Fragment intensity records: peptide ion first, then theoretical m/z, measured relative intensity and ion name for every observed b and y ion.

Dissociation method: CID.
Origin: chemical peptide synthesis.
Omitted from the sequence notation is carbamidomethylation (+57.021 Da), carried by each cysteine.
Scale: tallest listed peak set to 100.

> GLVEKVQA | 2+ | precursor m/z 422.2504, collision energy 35
- 171.11[32%] = b(2)
- 218.11[7%] = y(2)
- 270.18[31%] = b(3)
- 317.18[3%] = y(3)
- 337.20[100%] = y(6)²⁺
- 377.73[70%] = b(7)²⁺
- 393.74[4%] = y(7)²⁺
- 399.22[16%] = b(4)
- 445.28[14%] = y(4)
- 527.32[3%] = b(5)
- 574.32[69%] = y(5)
- 626.39[14%] = b(6)
- 673.39[85%] = y(6)
- 754.45[12%] = b(7)

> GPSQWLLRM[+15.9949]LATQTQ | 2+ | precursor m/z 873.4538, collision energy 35
- 248.12[3%] = y(2)
- 370.17[1%] = b(4)
- 376.18[8%] = y(3)
- 477.23[18%] = y(4)
- 543.28[1%] = b(9)²⁺
- 548.27[12%] = y(5)
- 556.25[3%] = b(5)
- 599.82[2%] = b(10)²⁺
- 635.34[13%] = b(11)²⁺
- 661.35[5%] = y(6)
- 669.34[4%] = b(6)
- 685.87[11%] = b(12)²⁺
- 749.90[24%] = b(13)²⁺
- 752.90[2%] = y(12)²⁺
- 782.42[32%] = b(7)
- 796.42[1%] = y(13)²⁺
- 800.42[55%] = b(14)²⁺
- 808.39[9%] = y(7)
- 844.94[3%] = y(14)²⁺
- 938.52[19%] = b(8)
- 964.49[22%] = y(8)
- 1077.57[13%] = y(9)
- 1085.56[14%] = b(9)
- 1190.66[7%] = y(10)
- 1198.64[62%] = b(10)
- 1269.68[100%] = b(11)
- 1370.72[49%] = b(12)
- 1376.74[3%] = y(11)
- 1498.78[26%] = b(13)
- 1599.83[2%] = b(14)

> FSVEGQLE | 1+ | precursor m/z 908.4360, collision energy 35
- 261.14[3%] = y(2)
- 334.18[1%] = b(3)
- 389.20[4%] = y(3)
- 446.22[9%] = y(4)
- 463.22[11%] = b(4)
- 520.24[4%] = b(5)
- 575.27[29%] = y(5)
- 648.30[41%] = b(6)
- 674.34[21%] = y(6)
- 761.38[100%] = b(7)

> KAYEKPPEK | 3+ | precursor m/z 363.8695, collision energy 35
- 147.11[17%] = y(1)
- 200.14[2%] = b(2)
- 235.63[78%] = y(4)²⁺
- 276.16[2%] = y(2)
- 299.68[10%] = y(5)²⁺
- 310.67[8%] = b(5)²⁺
- 373.21[17%] = y(3)
- 407.73[4%] = b(7)²⁺
- 445.73[23%] = y(7)²⁺
- 470.26[66%] = y(4)
- 472.25[55%] = b(8)²⁺
- 481.25[100%] = y(8)²⁺
- 492.25[18%] = b(4)
- 598.36[3%] = y(5)
- 620.34[13%] = b(5)
- 727.40[2%] = y(6)

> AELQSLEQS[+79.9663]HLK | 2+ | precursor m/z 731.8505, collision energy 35
- 260.20[15%] = y(2)
- 314.17[22%] = b(3)
- 397.26[17%] = y(3)
- 411.18[2%] = y(6)²⁺
- 442.23[16%] = b(4)
- 467.72[6%] = y(7)²⁺
- 511.24[7%] = y(8)²⁺
- 529.26[19%] = b(5)
- 564.25[31%] = y(4)
- 575.27[7%] = y(9)²⁺
- 602.26[9%] = b(10)²⁺
- 631.81[84%] = y(10)²⁺
- 642.35[16%] = b(6)
- 658.80[6%] = b(11)²⁺
- 692.31[33%] = y(5)
- 696.33[20%] = y(11)²⁺
- 771.39[15%] = b(7)
- 821.36[18%] = y(6)
- 899.45[14%] = b(8)
- 934.44[49%] = y(7)
- 1021.47[100%] = y(8)
- 1066.45[1%] = b(9)
- 1149.53[4%] = y(9)
- 1203.50[5%] = b(10)
- 1262.61[4%] = y(10)
- 1316.59[20%] = b(11)

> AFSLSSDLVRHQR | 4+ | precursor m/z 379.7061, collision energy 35
- 219.11[14%] = b(2)
- 220.62[2%] = y(3)²⁺
- 270.17[5%] = y(6)³⁺
- 306.14[1%] = b(3)
- 308.51[3%] = y(7)³⁺
- 337.52[5%] = y(8)³⁺
- 348.21[6%] = y(5)²⁺
- 366.53[26%] = y(9)³⁺
- 404.75[9%] = y(6)²⁺
- 405.22[2%] = b(11)³⁺
- 433.24[100%] = y(11)³⁺
- 462.26[8%] = y(7)²⁺
- 482.26[10%] = y(12)³⁺
- 506.26[5%] = b(5)
- 549.29[22%] = y(9)²⁺
- 605.84[1%] = y(10)²⁺

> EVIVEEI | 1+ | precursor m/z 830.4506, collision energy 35
- 342.20[28%] = b(3)
- 390.19[2%] = y(3)
- 441.27[10%] = b(4)
- 489.26[16%] = y(4)
- 570.31[23%] = b(5)
- 602.34[11%] = y(5)
- 699.36[100%] = b(6)

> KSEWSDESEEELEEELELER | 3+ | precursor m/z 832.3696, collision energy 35
- 304.16[19%] = y(2)
- 417.25[40%] = y(3)
- 523.75[7%] = y(8)²⁺
- 531.26[7%] = b(4)
- 539.72[3%] = b(9)²⁺
- 546.29[83%] = y(4)
- 580.30[2%] = y(9)²⁺
- 604.24[6%] = b(10)²⁺
- 618.29[5%] = b(5)
- 644.82[3%] = y(10)²⁺
- 659.37[38%] = y(5)
- 668.76[18%] = b(11)²⁺
- 709.34[6%] = y(11)²⁺
- 725.30[43%] = b(12)²⁺
- 733.32[5%] = b(6)
- 773.86[3%] = y(12)²⁺
- 788.41[42%] = y(6)
- 789.83[43%] = b(13)²⁺
- 817.38[8%] = y(13)²⁺
- 854.35[20%] = b(14)²⁺
- 862.36[2%] = b(7)
- 881.90[3%] = y(14)²⁺
- 917.46[39%] = y(7)
- 918.87[61%] = b(15)²⁺
- 939.41[6%] = y(15)²⁺
- 949.39[3%] = b(8)
- 975.41[100%] = b(16)²⁺
- 982.93[2%] = y(16)²⁺
- 1039.93[97%] = b(17)²⁺
- 1046.50[28%] = y(8)
- 1075.97[3%] = y(17)²⁺
- 1078.43[9%] = b(9)
- 1096.47[84%] = b(18)²⁺
- 1159.58[6%] = y(9)
- 1160.99[91%] = b(19)²⁺
- 1184.00[1%] = y(19)²⁺
- 1207.47[2%] = b(10)
- 1288.63[3%] = y(10)
- 1336.52[8%] = b(11)
- 1449.60[6%] = b(12)
- 1578.64[3%] = b(13)

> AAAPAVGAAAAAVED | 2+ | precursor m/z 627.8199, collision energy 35
- 214.12[10%] = b(3)
- 263.09[20%] = y(2)
- 311.17[4%] = b(4)
- 362.16[16%] = y(3)
- 382.21[30%] = b(5)
- 433.19[18%] = y(4)
- 481.28[64%] = b(6)
- 504.23[32%] = y(5)
- 538.30[18%] = b(7)
- 575.27[39%] = y(6)
- 609.34[100%] = b(8)
- 646.30[32%] = y(7)
- 680.37[31%] = b(9)
- 717.34[7%] = y(8)
- 751.41[37%] = b(10)
- 774.36[64%] = y(9)
- 822.45[30%] = b(11)
- 873.43[59%] = y(10)
- 893.48[36%] = b(12)
- 944.47[1%] = y(11)
- 992.55[69%] = b(13)
- 1041.52[44%] = y(12)
- 1121.59[3%] = b(14)

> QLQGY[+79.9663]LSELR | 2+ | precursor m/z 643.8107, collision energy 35
- 242.15[7%] = b(2)
- 288.20[30%] = y(2)
- 370.21[6%] = b(3)
- 417.25[25%] = y(3)
- 427.23[2%] = b(4)
- 430.70[2%] = y(6)²⁺
- 459.21[4%] = y(7)²⁺
- 504.28[44%] = y(4)
- 523.24[47%] = y(8)²⁺
- 579.78[10%] = y(9)²⁺
- 617.36[75%] = y(5)
- 670.26[5%] = b(5)
- 783.34[5%] = b(6)
- 860.39[18%] = y(6)
- 870.38[2%] = b(7)
- 917.41[100%] = y(7)
- 999.42[8%] = b(8)
- 1045.47[11%] = y(8)
- 1112.50[7%] = b(9)
- 1158.56[3%] = y(9)

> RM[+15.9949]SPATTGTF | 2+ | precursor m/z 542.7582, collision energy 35
- 166.09[7%] = y(1)
- 267.13[10%] = y(2)
- 304.14[2%] = b(2)
- 324.16[7%] = y(3)
- 381.18[2%] = b(7)²⁺
- 391.18[6%] = b(3)
- 409.69[6%] = b(8)²⁺
- 425.20[13%] = y(4)
- 460.22[100%] = b(9)²⁺
- 526.25[13%] = y(5)
- 559.27[12%] = b(5)
- 660.31[22%] = b(6)
- 694.34[6%] = y(7)
- 761.36[18%] = b(7)
- 781.37[1%] = y(8)
- 818.38[15%] = b(8)
- 919.43[18%] = b(9)

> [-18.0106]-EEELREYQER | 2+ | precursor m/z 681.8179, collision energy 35
- 241.08[7%] = b(2)
- 304.16[5%] = y(2)
- 370.12[9%] = b(3)
- 432.22[14%] = y(3)
- 440.72[2%] = y(6)²⁺
- 483.21[3%] = b(4)
- 497.26[100%] = y(7)²⁺
- 561.78[37%] = y(8)²⁺
- 594.76[2%] = b(9)²⁺
- 595.28[43%] = y(4)
- 639.31[17%] = b(5)
- 724.33[37%] = y(5)
- 768.35[22%] = b(6)
- 931.42[19%] = b(7)
- 1059.47[24%] = b(8)
- 1188.52[41%] = b(9)

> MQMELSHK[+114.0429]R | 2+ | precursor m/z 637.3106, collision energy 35
- 260.11[49%] = b(2)
- 321.18[1%] = y(4)²⁺
- 377.72[8%] = y(5)²⁺
- 391.15[17%] = b(3)
- 417.26[55%] = y(2)
- 429.19[2%] = b(7)²⁺
- 442.24[3%] = y(6)²⁺
- 507.76[89%] = y(7)²⁺
- 520.19[17%] = b(4)
- 550.25[3%] = b(8)²⁺
- 554.32[64%] = y(3)
- 571.79[21%] = y(8)²⁺
- 641.35[10%] = y(4)
- 720.31[5%] = b(6)
- 754.43[85%] = y(5)
- 857.36[15%] = b(7)
- 883.47[61%] = y(6)
- 1014.51[100%] = y(7)
- 1099.50[17%] = b(8)
- 1142.57[3%] = y(8)